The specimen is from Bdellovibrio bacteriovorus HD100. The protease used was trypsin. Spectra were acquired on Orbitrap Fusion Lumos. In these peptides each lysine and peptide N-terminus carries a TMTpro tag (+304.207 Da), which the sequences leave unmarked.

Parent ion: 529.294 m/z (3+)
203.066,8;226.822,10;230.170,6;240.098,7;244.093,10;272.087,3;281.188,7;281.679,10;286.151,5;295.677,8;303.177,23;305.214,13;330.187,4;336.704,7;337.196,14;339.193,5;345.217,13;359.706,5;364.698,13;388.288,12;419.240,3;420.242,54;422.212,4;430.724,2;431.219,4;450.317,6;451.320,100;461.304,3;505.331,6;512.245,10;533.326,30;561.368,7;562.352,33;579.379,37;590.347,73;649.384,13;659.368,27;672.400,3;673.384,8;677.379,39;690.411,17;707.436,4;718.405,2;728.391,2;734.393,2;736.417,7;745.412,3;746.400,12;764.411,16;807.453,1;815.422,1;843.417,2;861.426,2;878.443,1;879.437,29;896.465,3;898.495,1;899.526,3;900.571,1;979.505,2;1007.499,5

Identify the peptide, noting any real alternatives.
DLGSSDQQK
Posterior probability: 0.99
Also possible: none found

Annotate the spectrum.
mz,ion
203.066,internal SD
244.093,internal DQ
281.679,y2-NH3^2
305.214,tag ion
420.242,b1
451.320,y1
505.331,a2
533.326,b2
561.368,y2-H2O
562.352,a3
579.379,y2
590.347,b3
649.384,a4
659.368,b4-H2O
677.379,b4
690.411,y3-NH3
707.436,y3
736.417,a5
746.400,b5-H2O
764.411,b5
861.426,b6-H2O
879.437,b6
979.505,y6-NH3
1007.499,b7

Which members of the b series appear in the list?
b1, b2, b3, b4, b5, b6 and b7.

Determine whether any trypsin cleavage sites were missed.
No, none.

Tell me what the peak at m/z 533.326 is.
The ion observed at m/z 533.326 is b2. It represents the first 2 residues (DL), charge 1+.

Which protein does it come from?
ATP synthase subunit b (atpF, Q6MGM3), residues 167 to 175.